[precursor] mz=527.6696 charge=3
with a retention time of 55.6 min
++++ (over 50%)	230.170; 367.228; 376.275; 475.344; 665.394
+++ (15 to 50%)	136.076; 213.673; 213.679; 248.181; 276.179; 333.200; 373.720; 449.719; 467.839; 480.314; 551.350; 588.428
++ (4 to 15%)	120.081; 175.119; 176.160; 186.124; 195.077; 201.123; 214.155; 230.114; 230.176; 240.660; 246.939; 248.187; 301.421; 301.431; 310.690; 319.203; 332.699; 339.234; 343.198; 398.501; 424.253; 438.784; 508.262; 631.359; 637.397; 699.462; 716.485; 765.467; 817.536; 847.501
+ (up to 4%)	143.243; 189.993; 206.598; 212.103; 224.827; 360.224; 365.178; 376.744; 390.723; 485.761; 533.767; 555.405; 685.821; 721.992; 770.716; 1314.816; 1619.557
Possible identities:
* [TMT6plex]-HLANVTQLVK[TMT6plex] [99%]
Modified residues: a TMT 6/10/11-plex tag on the N-terminus and a TMT 6/10/11-plex tag on K10
Chemical formula: C66[13C]8H127N17[15N]2O18
Mass error: +3.4 ppm
Bonds covered: 9 of 9
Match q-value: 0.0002
Protein match: Zinc finger protein RFP (Trim27, Q62158)
Location: 70-79
Taxon: Mus musculus
Order not fixed by the main ion series: none
Peak identities: 201.123: int(VT), 212.103: int(TQ-H2O), 230.114: int(TQ), 230.170: intact tag, 240.660: b2++, 276.179: b3++, 333.200: b4++, 339.234: a1, 343.198: int(TQL), 367.228: b1, 376.275: y1, 424.253: b6-H2O++, 475.344: y2, 480.314: b2, 551.350: b3, 588.428: y3, 637.397: a4, 665.394: b4, 699.462: y4-NH3, 716.485: y4, 817.536: y5, 847.501: b6-H2O

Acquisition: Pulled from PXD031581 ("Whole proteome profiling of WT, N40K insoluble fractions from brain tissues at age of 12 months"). Derived from Mus musculus. Sample details: run type: fraction series; material: hippocampus; time: 12 months of age; extract: RIPA-insoluble fraction (8 M urea, 2% SDS); tmt mix: wild type and N40K transgenic; fraction: 28. Cleavage enzyme: trypsin. Instrument: Q Exactive HF (fragmentation by HCD).